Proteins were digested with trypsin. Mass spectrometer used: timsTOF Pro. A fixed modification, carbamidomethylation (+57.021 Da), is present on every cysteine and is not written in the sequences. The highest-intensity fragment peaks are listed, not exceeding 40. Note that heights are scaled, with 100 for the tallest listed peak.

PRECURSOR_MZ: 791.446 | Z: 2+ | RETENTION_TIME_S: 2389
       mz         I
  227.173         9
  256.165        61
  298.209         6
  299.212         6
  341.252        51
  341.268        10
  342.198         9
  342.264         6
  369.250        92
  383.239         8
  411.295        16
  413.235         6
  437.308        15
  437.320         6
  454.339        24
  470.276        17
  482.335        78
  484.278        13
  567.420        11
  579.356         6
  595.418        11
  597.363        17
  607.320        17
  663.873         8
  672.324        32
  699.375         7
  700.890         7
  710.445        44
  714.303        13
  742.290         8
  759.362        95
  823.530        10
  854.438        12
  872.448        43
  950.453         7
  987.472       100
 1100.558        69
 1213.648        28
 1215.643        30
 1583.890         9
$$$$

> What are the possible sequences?
LAAILLDLSSDSHVK, 0.99

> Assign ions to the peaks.
int(IL)	227.173
b3	256.165
a4	341.252
b4	369.250
y3	383.239
int(AILL)	411.295
a5	454.339
y4	470.276
b5	482.335
a6	567.420
b6	595.418
y11(2+)	607.320
y12(2+)	663.873
y6	672.324
b7	710.445
y7	759.362
b8	823.530
y8-H2O	854.438
y8	872.448
y9	987.472
y10	1100.558
y11	1213.648

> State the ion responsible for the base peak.
Ion y9 is the peak at m/z 987.472: the last 9 residues (DLSSDSHVK), charge 1+.

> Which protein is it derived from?
Ferritin-like domain protein (CCNA_01806, A0A0H3CAC8), residues 36 to 50.

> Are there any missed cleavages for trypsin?
There are none.